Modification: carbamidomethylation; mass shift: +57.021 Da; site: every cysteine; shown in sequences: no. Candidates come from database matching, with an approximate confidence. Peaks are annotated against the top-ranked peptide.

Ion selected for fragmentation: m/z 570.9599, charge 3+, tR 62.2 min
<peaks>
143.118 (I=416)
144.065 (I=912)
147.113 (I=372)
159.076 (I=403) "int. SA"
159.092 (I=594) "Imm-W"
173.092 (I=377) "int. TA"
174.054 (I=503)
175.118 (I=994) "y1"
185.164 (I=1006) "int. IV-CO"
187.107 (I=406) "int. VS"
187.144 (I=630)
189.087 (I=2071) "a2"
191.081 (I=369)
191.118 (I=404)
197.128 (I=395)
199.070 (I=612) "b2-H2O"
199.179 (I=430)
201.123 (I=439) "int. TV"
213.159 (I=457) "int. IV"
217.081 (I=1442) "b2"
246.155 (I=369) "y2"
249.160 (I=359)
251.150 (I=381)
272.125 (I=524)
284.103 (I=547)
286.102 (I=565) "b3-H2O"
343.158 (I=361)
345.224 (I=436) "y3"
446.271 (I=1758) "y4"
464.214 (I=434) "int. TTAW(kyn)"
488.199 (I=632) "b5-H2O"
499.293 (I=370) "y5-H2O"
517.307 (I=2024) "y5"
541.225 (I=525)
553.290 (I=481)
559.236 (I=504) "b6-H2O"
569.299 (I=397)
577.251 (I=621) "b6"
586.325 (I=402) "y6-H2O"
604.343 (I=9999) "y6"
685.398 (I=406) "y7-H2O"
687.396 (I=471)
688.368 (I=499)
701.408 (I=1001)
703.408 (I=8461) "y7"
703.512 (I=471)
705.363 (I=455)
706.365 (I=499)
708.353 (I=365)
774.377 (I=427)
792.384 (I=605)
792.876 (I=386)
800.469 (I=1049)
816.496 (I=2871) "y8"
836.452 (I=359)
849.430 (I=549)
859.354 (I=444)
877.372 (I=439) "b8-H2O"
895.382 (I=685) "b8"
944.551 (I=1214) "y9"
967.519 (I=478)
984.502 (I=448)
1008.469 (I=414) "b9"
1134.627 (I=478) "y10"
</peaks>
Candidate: DTSTTAW(kyn)QIVSATVAR
Match confidence: 90%
Modifications: oxidation to kynurenine on W7 | Formula: C72H119N21O27 | Precursor mass error: -0.3 ppm | Explained intensity: 72% | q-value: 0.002 | Protein: Titin (Ttn, A2ASS6) | Position in protein: 24071-24086 | Species: Mus musculus | Observed mass: 1709.858 Da | Residues whose order the peaks leave open: D1-T2, S3-A6

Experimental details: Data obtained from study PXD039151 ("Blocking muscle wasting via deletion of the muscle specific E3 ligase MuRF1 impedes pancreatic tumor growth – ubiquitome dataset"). The analysed material came from Mus musculus. Enzyme used for proteolysis: trypsin. Acquired on Orbitrap Fusion Lumos with HCD.